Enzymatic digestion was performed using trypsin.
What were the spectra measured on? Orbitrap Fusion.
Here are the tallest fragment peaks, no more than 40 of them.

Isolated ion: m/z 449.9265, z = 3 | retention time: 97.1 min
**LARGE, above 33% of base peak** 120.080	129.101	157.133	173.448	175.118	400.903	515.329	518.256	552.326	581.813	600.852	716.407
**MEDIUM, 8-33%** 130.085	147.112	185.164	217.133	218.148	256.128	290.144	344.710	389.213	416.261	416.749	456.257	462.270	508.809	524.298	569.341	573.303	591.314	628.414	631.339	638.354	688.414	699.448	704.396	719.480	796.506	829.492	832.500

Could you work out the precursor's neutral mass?
Multiplying (m/z − 1.00728) by 3 gives a neutral mass of 1346.758 Da.

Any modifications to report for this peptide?
No, none to report.

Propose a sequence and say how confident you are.
FPSAIKIEPFAK
Certainty: 0.99

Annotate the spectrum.
120.080 is imm. F, 600.852 is y11++, 552.326 is y10++, 400.903 is y11+++, 129.101 is y1-H2O, 462.270 is y4, 704.396 is y6, 573.303 is y5-H2O, 217.133 is a2, 147.112 is y1, 256.128 is int. PSA, 508.809 is y9++, 130.085 is y1-NH3, 218.148 is y2, 416.749 is y7++, 591.314 is y5
Probable co-eluting peptide: AIDRLFLEVDR/3 at m/z 449.59, with 175.118 is y1, 290.144 is y2, 389.213 is y3, 456.257 is b4, 518.256 is y4, 569.341 is b5, 631.339 is y5, 716.407 is b6, 829.492 is b7